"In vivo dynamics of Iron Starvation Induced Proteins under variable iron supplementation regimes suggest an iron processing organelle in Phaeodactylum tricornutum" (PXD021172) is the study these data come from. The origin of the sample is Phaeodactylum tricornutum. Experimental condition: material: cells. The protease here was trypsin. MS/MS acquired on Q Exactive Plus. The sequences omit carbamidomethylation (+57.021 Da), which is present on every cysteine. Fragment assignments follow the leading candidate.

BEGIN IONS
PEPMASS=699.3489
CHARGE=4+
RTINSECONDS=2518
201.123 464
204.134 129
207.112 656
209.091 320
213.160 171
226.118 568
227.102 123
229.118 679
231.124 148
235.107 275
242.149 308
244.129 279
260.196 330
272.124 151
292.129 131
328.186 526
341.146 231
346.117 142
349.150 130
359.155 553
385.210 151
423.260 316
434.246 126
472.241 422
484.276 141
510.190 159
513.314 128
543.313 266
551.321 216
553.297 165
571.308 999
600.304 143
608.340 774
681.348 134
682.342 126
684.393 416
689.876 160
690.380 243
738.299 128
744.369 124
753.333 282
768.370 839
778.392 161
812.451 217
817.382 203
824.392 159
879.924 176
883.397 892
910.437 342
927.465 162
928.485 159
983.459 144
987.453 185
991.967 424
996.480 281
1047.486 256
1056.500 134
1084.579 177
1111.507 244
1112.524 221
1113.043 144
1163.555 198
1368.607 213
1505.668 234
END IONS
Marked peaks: y_2 +IK at 260.20, y_3 +Y at 423.26, y_5 +GA at 551.32, y_6 +G at 608.34, y_7 +C at 768.37, y_8 +D at 883.40, y_9 +L at 996.48, y_10 +D at 1111.51, y_12 +EQ at 1368.61, y_13 +H at 1505.67, y_13++ at 753.33, y_14++ +K at 817.38, y_16++ +SV at 910.44, y_17++ +Y at 991.97, b_2 +DK at 244.13, b_3 +D at 359.16, b_4 +L at 472.24, b_5 +V at 571.31, b_6 +I at 684.39, b_7 +Q at 812.45, b_15+++ at 600.30, y_17-NH3++ at 983.46, y_18-NH3++ at 1047.49, b_2-H2O at 226.12, b_2-NH3 at 227.10, b_3-H2O at 341.15, b_5-H2O at 553.30, a_5 at 543.31, int DL-CO at 201.12, int AY-CO at 207.11, int LV at 213.16, int DL at 229.12, int AY at 235.11, int IQ at 242.15, int QY at 292.13, int DLV at 328.19, int CGGA at 346.12, int GGAY at 349.15, int HEQD at 510.19
Candidate: DKDLVIQYSVKHEQDLDCGGAYIK - 99%
Modifications: only the fixed ones
Calculated mass: 2793.3643 Da
Matched intensity: 77%
Bond coverage: 18 of 23
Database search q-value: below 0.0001
Protein match: Calreticulin (PHATRDRAFT_41172, B7GDH4)
Species: Phaeodactylum tricornutum
Stretches of unproven order: D1-K2, S9-V10, E13-Q14, G20-A21, I23-K24